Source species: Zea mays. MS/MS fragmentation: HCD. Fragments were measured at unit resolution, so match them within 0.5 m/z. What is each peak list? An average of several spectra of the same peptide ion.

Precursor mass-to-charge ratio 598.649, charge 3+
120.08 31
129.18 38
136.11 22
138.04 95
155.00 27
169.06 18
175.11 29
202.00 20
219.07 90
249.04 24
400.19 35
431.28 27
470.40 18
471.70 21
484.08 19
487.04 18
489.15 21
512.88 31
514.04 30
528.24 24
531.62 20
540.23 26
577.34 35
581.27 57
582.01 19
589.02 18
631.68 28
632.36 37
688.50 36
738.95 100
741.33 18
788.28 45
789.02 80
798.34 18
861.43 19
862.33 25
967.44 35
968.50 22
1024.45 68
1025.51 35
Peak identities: y1 at 175.11; y3 at 400.19; y4 at 528.24; y6 at 741.33; y8 at 967.44; y8++ at 484.08; y9 at 1024.45; y9++ at 512.88; y10++ at 581.27; y11++ at 631.68; y12++ at 688.50; y13++ at 738.95; y14++ at 788.28; y15++ at 862.33; b2 at 219.07; y8 M+1 at 968.50; y9 M+1 at 1025.51
Candidate sequences:
#1 AM[+15.9949]VTLTHGPENVKPQR, confident, 99%
Formula: C76H128N24O24S | Explained intensity: 51% | Bond coverage: 12 of 15